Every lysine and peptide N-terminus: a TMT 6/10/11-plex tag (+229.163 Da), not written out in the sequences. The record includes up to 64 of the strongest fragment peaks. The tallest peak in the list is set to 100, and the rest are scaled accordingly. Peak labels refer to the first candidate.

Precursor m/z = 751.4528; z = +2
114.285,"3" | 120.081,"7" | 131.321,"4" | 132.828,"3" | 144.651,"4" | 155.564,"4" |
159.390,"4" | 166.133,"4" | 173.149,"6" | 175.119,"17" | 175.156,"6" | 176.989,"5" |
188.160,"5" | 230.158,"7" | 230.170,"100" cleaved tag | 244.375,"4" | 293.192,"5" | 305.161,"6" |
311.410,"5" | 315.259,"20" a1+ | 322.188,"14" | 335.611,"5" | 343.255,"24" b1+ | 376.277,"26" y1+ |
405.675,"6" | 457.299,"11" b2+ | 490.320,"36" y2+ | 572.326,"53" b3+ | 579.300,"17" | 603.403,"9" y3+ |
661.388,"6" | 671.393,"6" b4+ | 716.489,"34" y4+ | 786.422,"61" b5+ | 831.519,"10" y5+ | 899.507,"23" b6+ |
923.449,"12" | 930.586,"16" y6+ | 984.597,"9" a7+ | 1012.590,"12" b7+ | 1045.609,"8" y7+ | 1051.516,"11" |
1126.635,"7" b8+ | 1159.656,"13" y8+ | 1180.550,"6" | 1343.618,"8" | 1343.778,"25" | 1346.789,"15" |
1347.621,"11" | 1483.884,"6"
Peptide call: INDVDLINK [99%]
Monoisotopic mass: 1500.8917 Da; Error: -0.5 ppm; Intensity explained: 66%; Backbone bonds with an ion: 8 of 8; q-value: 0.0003; Protein's organism: Canis lupus; Measured neutral mass: 1500.891 Da

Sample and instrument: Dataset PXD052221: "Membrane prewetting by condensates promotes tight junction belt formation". The sample comes from Canis lupus familiaris. Recorded for this sample: strain: MDCK-II. enzyme=trypsin. MS/MS acquired on Orbitrap Fusion Lumos.